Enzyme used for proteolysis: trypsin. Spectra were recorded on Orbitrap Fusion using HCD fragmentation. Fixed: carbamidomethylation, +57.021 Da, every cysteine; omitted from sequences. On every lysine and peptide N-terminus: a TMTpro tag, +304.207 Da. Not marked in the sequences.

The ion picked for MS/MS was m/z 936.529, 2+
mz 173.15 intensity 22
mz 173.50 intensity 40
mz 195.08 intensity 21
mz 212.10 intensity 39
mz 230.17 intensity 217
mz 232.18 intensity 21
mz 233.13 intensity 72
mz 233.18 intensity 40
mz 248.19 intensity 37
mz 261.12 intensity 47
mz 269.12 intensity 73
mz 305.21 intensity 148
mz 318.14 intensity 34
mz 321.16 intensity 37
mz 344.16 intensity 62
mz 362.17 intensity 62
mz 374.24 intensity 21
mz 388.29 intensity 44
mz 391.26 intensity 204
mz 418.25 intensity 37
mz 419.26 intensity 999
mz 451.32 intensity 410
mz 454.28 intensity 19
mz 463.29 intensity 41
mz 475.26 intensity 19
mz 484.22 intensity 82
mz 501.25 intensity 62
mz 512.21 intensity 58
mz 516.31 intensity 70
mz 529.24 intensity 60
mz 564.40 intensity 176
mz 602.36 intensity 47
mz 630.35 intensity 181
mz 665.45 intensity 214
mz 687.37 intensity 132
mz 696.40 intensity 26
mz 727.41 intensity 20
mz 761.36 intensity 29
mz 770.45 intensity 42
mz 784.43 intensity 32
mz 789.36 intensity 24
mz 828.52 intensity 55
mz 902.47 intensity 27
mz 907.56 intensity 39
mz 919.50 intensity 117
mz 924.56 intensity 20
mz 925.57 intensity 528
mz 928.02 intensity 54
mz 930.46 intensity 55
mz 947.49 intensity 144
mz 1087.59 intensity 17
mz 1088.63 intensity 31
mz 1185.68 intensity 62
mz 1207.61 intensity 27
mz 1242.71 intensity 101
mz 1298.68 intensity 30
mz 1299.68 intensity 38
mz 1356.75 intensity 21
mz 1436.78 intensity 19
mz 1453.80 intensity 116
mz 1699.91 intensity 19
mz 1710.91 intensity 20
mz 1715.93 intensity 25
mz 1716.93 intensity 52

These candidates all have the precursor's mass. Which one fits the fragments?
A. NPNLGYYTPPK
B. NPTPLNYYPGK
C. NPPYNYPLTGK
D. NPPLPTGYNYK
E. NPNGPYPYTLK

Option E.

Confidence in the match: almost certain, 99%
Ion assignments:
419.26,b1
925.57,y5
451.32,y1
665.45,y3
391.26,a1
630.35,b3
564.40,y2
305.21,intact tag
947.49,b6
687.37,b4
919.50,a6
1453.80,y10
1242.71,y8
269.12,int PNG
233.13,int PY-CO
516.31,b2
362.17,int PYT
1185.68,y7
344.16,int PYT-H2O
529.24,int PNGPY
828.52,y4
930.46,b6-NH3
928.02,precursor-NH3++
261.12,int PY
602.36,a3
463.29,y5++
212.10,int PN
907.56,y5-H2O
318.14,int GPY
784.43,b5
1088.63,y6
1207.61,b8
1356.75,y9
727.41,y10++
1436.78,y10-NH3
475.26,int PYTL
454.28,y5-H2O++